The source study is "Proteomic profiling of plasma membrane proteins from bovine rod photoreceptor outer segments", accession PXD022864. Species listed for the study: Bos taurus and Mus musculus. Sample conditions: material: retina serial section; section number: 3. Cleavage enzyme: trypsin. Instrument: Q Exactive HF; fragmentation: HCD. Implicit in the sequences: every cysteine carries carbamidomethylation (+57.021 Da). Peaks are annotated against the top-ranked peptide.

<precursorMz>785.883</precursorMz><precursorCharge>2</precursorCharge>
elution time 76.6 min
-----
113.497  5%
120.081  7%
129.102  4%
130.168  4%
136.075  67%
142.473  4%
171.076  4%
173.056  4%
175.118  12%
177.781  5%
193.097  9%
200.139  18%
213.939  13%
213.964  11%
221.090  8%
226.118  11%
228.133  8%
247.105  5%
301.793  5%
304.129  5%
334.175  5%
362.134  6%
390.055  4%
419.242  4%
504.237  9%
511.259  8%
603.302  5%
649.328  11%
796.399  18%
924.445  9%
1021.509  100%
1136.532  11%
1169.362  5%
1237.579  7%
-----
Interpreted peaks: [(120.081, "F immonium"), (136.075, "Y immonium"), (175.118, "y1"), (193.097, "int GY-CO"), (221.090, "int GY"), (226.118, "int PQ"), (334.175, "b3"), (419.242, "y3"), (511.259, "y8²⁺"), (649.328, "y5"), (796.399, "y6"), (924.445, "y7"), (1021.509, "y8"), (1136.532, "y9"), (1237.579, "y10")]
Ranking:
1. LGYTDPQFTELMR (confidence 0.99)
Modified residues: none
Calculated mass: 1569.7497 Da
Matched intensity: 70%
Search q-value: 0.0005
Peptide ends: one end was not made by the enzyme